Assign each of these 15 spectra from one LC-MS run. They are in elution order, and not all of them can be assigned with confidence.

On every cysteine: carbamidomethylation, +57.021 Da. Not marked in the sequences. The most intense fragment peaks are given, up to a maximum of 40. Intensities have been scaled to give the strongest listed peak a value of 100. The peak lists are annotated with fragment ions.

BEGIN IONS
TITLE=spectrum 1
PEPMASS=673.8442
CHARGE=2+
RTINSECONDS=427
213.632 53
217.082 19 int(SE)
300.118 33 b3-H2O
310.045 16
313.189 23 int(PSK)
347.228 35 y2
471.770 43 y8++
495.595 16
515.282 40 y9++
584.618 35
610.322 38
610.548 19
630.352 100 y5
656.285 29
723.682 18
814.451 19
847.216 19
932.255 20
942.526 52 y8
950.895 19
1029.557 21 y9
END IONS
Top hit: TSESPSKPGEK(lac)K
Assignment confidence: unlikely, 30%
Runners-up: TSESPSKPGEKK(lac) [unlikely, 5%]
The site of the modification is ambiguous.
Measured neutral mass: 1345.674 Da

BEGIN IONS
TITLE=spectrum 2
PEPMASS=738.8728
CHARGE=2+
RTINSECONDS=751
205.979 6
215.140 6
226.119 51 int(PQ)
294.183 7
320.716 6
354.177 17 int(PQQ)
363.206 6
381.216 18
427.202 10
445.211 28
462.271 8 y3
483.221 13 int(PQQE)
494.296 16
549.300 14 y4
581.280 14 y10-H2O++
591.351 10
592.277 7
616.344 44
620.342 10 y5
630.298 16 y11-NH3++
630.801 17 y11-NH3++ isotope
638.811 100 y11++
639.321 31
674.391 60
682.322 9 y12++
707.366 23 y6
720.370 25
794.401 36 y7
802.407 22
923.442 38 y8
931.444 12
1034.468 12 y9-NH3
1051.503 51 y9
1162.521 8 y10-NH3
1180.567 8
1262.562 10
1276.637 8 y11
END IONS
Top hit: LSPQQESSASSK(lac)R
Assignment confidence: probable, 90%
Modified residues: lactylation on K12 | Precursor mass error: +6.4 ppm | Bond coverage: 9 of 12 | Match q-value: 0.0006 | Measured neutral mass: 1475.731 Da

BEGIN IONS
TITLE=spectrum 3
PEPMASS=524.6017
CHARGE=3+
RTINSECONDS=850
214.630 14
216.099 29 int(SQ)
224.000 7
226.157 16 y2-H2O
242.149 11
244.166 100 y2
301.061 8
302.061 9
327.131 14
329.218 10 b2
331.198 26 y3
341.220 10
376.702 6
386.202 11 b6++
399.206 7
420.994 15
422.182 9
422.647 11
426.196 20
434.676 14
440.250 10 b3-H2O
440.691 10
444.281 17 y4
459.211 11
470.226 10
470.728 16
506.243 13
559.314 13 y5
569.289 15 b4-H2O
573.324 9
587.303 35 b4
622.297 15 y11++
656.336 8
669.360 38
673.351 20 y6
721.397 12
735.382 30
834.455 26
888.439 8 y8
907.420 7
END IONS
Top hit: K(lac)KEEPSQNDISPK
Assignment confidence: possible, 50%
Runners-up: KK(lac)EEPSQNDISPK [unlikely, 20%]
The site of the modification is ambiguous.
Measured neutral mass: 1570.783 Da

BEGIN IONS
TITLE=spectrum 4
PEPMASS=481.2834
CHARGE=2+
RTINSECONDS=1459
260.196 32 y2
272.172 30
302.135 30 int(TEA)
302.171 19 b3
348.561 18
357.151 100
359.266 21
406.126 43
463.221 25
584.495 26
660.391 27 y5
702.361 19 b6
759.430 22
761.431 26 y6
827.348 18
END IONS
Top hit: VTTEAK(lac)LK
Assignment confidence: unlikely, 35%
Measured neutral mass: 960.552 Da

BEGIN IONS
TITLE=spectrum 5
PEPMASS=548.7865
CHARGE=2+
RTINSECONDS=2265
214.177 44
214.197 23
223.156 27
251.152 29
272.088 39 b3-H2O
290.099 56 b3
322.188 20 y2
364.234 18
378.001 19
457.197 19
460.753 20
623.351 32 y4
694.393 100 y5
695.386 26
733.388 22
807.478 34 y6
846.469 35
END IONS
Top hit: SSDIAK(lac)TFR
Assignment confidence: probable, 90%
Modified residues: lactylation on K6 | Precursor mass error: +2.2 ppm | Bond coverage: 4 of 8 | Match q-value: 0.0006 | Measured neutral mass: 1095.558 Da

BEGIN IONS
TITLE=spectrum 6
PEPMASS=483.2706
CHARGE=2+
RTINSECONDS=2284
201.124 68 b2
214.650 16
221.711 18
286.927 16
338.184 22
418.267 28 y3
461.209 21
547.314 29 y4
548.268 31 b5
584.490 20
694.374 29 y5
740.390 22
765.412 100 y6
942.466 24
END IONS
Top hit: SLAFEK(lac)AK
Assignment confidence: likely, 65%
Runners-up: SLAFEKAK(lac) [unlikely, 5%]
The site of the modification is ambiguous.
Measured neutral mass: 964.527 Da

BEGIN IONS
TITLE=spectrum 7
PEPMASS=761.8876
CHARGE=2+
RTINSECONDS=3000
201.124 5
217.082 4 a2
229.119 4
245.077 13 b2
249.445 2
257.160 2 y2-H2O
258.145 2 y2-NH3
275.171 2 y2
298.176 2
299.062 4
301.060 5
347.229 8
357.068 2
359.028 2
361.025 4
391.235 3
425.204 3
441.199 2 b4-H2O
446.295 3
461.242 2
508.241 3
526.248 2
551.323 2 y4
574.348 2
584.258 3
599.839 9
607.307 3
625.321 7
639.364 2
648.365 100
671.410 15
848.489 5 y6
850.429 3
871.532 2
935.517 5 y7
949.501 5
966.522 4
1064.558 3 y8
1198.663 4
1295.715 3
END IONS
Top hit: DELTESPK(lac)YIQK
Assignment confidence: likely, 75%
Measured neutral mass: 1521.761 Da

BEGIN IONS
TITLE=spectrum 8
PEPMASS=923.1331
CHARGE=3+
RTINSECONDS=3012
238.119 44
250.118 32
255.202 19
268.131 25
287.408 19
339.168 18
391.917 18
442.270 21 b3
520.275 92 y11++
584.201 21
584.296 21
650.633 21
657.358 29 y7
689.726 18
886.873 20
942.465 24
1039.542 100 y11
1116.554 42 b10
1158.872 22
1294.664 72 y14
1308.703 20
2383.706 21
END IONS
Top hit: LQK(lac)AQTSTDAPTSAPSAPPSTPTPSAGK via the M+1 peak
Assignment confidence: possible, 40%
Measured neutral mass: 2766.377 Da (M+1 peak)

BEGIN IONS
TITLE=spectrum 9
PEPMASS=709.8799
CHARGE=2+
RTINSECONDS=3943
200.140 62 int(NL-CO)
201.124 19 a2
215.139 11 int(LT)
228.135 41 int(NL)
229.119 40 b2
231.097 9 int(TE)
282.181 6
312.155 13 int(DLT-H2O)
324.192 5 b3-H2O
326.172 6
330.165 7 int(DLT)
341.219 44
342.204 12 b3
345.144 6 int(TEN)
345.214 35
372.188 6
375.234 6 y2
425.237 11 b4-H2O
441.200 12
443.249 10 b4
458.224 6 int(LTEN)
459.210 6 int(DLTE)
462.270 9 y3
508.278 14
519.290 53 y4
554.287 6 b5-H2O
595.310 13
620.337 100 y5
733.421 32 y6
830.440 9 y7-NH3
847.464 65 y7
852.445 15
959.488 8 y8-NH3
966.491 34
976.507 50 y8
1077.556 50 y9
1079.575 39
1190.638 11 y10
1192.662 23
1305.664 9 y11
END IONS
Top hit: LDLTENLTGSK(lac)R
Assignment confidence: likely, 75%
Measured neutral mass: 1417.745 Da

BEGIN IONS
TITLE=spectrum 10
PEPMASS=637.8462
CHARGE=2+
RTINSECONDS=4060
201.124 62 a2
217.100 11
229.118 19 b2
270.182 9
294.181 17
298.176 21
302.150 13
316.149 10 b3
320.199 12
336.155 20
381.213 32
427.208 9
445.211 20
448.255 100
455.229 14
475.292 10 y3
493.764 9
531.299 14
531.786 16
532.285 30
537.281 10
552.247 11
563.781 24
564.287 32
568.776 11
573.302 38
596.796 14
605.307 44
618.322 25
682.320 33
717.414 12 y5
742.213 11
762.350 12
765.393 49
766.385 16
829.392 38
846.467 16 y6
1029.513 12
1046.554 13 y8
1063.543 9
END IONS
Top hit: DLSLEEIQK(lac)K
Assignment confidence: likely, 65%
Measured neutral mass: 1273.678 Da

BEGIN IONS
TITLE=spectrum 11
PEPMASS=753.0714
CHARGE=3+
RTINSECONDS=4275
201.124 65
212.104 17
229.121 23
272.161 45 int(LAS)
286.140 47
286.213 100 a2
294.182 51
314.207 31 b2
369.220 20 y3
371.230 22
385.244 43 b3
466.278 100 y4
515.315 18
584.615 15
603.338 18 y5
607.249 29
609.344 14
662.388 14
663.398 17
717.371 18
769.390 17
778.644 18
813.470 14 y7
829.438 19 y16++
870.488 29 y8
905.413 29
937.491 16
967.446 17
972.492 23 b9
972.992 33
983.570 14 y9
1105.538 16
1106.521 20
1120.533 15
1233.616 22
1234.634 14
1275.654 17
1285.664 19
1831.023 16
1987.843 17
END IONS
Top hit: K(lac)LASQGDSISSQLGPIHPPPR
Assignment confidence: likely, 75%
Measured neutral mass: 2256.192 Da

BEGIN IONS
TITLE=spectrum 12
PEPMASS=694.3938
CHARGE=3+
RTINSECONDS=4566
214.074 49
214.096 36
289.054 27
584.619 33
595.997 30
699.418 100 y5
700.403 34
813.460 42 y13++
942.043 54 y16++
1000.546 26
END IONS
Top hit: TPSGLLINSELEKPQK(lac)VR
Assignment confidence: unlikely, 35%
Measured neutral mass: 2080.160 Da

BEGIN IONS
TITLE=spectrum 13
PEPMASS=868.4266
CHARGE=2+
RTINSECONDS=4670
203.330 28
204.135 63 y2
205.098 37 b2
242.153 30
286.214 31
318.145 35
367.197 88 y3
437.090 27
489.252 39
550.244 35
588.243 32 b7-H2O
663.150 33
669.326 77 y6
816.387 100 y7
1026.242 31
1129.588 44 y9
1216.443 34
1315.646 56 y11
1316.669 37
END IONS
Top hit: GFSGAGEK(lac)LFSSQYGK via the M+1 peak
Assignment confidence: possible, 40%
Measured neutral mass: 1734.839 Da (M+1 peak)

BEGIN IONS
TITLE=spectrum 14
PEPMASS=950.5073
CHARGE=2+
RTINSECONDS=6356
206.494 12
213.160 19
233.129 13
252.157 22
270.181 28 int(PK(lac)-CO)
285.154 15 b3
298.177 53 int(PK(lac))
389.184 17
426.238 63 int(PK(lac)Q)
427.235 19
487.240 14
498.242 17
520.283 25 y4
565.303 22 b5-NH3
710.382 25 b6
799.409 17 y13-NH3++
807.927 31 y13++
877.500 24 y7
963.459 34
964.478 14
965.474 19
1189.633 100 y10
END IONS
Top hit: LGNPK(lac)QPTNPFLEMIK via the M+1 peak
Assignment confidence: possible, 40%
Measured neutral mass: 1899.000 Da (M+1 peak)

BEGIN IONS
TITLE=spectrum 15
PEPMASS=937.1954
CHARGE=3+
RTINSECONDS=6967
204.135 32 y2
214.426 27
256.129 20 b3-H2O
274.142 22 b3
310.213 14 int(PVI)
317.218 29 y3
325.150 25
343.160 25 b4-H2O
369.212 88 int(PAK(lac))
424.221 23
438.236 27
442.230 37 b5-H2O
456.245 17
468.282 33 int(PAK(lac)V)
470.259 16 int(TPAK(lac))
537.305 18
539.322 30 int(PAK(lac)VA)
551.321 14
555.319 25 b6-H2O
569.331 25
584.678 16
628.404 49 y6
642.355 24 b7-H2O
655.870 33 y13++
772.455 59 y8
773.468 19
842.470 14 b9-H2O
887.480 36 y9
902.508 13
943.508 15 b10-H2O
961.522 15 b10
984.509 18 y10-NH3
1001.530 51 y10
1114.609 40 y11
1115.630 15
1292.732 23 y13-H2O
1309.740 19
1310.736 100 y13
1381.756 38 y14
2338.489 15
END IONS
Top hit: SVSSVLSSLTPAK(lac)VAPVINN(deam)GSPTILGK
Assignment confidence: possible, 40%
Measured neutral mass: 2808.564 Da

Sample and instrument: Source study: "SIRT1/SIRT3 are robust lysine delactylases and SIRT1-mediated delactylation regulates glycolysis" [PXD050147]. Species sampled: Homo sapiens. The digestion used trypsin. MS instrument: Q Exactive HF | fragmentation: HCD.